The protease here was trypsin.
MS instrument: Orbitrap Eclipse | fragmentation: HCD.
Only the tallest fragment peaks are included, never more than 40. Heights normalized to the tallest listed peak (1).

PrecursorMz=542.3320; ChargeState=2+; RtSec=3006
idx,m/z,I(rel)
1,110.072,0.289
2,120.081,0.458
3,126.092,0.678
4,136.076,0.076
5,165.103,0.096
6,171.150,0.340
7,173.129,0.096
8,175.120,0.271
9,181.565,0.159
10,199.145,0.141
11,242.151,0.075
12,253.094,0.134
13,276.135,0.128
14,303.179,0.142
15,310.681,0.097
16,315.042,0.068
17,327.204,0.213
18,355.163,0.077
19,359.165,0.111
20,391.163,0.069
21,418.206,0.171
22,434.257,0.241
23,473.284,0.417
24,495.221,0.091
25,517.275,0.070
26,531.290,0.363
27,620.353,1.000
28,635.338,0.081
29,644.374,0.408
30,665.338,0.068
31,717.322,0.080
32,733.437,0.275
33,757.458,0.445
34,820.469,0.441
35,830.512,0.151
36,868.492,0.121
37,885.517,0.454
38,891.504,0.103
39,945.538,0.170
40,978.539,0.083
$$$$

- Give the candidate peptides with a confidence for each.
  VVQLLIQDR
Chance of being right: 99%
Runners-up: none in contention

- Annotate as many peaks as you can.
  * 175.120 = y1
* 418.206 = y3
* 531.290 = y4
* 644.374 = y5
* 757.458 = y6
* 885.517 = y7
* 199.145 = b2
* 327.204 = b3
* 868.492 = y7-17
* 434.257 = y7-18(2+)
* 171.150 = a2